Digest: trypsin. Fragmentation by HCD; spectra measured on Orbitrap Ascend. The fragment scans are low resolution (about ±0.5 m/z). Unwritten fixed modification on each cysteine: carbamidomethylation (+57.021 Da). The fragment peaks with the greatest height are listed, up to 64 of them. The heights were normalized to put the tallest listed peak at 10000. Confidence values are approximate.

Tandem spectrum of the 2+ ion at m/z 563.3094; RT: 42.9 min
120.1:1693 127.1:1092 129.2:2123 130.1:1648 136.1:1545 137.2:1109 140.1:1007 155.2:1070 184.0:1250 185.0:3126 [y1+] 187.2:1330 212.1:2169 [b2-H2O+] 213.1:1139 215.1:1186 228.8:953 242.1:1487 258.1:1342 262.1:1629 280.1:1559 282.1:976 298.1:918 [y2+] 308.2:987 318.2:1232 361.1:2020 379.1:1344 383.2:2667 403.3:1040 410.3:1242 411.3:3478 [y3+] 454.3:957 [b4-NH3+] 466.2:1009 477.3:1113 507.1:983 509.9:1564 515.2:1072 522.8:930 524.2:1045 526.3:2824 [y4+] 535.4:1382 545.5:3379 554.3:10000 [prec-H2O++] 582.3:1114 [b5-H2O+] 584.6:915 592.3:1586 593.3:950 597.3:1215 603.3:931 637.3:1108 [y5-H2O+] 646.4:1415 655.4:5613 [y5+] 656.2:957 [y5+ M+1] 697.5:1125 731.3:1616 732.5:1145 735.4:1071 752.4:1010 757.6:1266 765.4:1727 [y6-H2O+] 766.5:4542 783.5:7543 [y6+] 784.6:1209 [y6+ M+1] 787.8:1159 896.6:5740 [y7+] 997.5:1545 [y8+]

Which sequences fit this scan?
QTLQEDLLR(+10.01)
P(correct): 0.99

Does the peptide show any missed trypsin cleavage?
Zero.

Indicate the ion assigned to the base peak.
At m/z 554.3: prec-H2O++, corresponding to the whole peptide after loss of water.

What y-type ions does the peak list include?
y1, y2, y3, y4, y5, y6, y7 and y8.

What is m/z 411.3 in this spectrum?
m/z 411.3 = y3+; the last 3 residues (LLR), charge 1+.